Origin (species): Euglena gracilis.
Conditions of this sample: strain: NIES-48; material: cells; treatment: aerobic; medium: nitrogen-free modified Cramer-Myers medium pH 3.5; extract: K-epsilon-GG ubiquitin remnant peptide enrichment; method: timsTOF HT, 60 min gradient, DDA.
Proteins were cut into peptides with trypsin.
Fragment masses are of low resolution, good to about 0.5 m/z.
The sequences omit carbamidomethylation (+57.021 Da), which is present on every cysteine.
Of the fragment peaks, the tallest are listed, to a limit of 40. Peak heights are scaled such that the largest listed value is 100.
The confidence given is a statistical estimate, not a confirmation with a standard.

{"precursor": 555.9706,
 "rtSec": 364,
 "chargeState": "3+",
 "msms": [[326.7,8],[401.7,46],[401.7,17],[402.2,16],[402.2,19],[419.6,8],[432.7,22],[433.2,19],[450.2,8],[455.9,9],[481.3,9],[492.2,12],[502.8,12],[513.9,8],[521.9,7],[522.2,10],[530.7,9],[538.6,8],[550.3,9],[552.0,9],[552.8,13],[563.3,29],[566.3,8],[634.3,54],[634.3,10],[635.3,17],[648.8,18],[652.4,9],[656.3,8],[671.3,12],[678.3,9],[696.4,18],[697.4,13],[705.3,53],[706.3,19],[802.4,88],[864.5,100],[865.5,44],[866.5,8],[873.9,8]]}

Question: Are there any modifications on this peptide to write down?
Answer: Yes, the following: a diglycine remnant of ubiquitin on K1.

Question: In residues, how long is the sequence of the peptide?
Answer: It contains 15 residues.

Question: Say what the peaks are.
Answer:
  492.2 y4
  563.3 y5
  634.3 y6
  705.3 y7
  802.4 y8
  401.7 y8++
  696.4 b5
  864.5 b7
  432.7 b7++
  552.8 b10++
  481.3 b8++ or b3-NH3
  550.3 p-H2O+++
  706.3 y7 13C
  865.5 b7 13C

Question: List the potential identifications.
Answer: K(gg)VRPTPAPAAASTER (99%)

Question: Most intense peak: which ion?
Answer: The m/z 864.5 peak is b7, meaning the first 7 residues (KVRPTPA), charge 1+.

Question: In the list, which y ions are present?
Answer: y4, y5, y6, y7 and y8.